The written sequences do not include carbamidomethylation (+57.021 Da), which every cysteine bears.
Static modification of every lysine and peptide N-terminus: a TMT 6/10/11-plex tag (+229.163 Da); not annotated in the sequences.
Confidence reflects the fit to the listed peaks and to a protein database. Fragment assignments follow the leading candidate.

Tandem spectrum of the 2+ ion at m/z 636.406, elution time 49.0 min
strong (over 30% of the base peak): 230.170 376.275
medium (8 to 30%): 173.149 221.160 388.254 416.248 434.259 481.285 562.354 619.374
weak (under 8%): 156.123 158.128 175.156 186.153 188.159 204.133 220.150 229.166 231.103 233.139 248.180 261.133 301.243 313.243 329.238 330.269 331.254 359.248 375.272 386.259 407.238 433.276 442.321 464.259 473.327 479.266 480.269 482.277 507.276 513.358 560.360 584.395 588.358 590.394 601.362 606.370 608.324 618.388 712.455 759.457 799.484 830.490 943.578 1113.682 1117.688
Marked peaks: y1 376.275; y2 473.327; y3 560.360; y5 759.457; y6 830.490; y7 943.578; b1 329.238; b2 442.321; b3 513.358; b4 584.395; b5 712.455; b6 799.484; y1-NH3 359.248; y6-NH3²⁺ 407.238; a1 301.243; tag ion 230.170
Likeliest peptide: VLAAQSPK 0.99
PTMs: only the fixed ones
Chemical formula: C52[13C]8H104N12[15N]2O15
Termini: one end was not made by the enzyme

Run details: The origin of the sample is Drosophila melanogaster. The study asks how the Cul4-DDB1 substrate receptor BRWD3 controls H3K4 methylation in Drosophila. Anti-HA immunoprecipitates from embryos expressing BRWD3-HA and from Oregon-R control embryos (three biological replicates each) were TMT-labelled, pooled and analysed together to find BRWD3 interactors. Experimental condition: material: embryos; time: 18-24 h after egg laying; extract: anti-HA immunoprecipitation; mixed conditions: BRWD3-HA IP and Oregon-R control IP, 3 replicates each. Digested with trypsin. Measured on Orbitrap Fusion (HCD).